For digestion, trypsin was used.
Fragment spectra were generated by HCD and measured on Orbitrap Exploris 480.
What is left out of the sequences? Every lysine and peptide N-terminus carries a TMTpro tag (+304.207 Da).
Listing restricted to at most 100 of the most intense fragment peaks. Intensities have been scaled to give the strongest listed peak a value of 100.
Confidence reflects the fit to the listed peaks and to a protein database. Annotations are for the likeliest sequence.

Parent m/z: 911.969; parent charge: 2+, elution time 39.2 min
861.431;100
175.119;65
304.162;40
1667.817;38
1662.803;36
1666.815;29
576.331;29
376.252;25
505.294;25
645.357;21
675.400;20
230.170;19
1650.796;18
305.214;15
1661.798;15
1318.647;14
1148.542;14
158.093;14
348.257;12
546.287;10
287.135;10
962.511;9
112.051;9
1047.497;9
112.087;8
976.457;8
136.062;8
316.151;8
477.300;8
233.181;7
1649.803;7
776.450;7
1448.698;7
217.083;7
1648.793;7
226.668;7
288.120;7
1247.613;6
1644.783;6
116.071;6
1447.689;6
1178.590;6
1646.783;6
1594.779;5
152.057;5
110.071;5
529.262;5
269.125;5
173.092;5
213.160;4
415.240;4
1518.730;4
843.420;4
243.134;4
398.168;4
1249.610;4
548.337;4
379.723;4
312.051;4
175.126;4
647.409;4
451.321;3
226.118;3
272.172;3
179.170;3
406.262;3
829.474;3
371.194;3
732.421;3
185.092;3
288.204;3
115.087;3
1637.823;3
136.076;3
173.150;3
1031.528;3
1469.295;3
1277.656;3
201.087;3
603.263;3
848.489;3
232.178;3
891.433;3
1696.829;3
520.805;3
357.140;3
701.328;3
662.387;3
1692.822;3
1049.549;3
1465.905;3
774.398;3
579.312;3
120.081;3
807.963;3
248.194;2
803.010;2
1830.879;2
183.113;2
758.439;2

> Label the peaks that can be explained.
imm(R-NH3) at 112.087, y1-NH3 at 158.093, internal-TA at 173.092, y1 at 175.119, internal-EA at 201.087, internal-VL at 213.160, internal-SE at 217.083, internal-LE at 243.134, y2-NH3 at 287.135, internal-TAD at 288.120, y2 at 304.162, tag ion at 305.214, internal-SEV at 316.151, a1 at 348.257, b1 at 376.252, a2 at 477.300, b2 at 505.294, y4-NH3 at 529.262, y4 at 546.287, a3 at 548.337, b3 at 576.331, y5 at 645.357, a4 at 647.409, b4 at 675.400, b5-H2O at 758.439, y6 at 774.398, b5 at 776.450, b6-H2O at 829.474, y7-H2O at 843.420, y7 at 861.431, b7 at 962.511, y8 at 976.457, b8-H2O at 1031.528, y9 at 1047.497, b8 at 1049.549, y10 at 1148.542, b9 at 1178.590, y11 at 1247.613, b10 at 1277.656, y12 at 1318.647, y13 at 1447.689, y13 iso1 at 1448.698

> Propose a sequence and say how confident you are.
AEAVTADSEVLEER
Probability: 0.99
Not ruled out: none in contention

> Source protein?
Complex I assembly factor TIMMDC1, mitochondrial (TIMMDC1, Q9NPL8), residues 25 to 38.

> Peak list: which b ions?
b1, b2, b3, b4, b5, b7, b8, b9 and b10.

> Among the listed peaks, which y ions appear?
y1, y2, y4, y5, y6, y7, y8, y9, y10, y11, y12 and y13.

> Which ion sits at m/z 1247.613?
The signal at m/z 1247.613 corresponds to y11, namely the last 11 residues (VTADSEVLEER), charge 1+.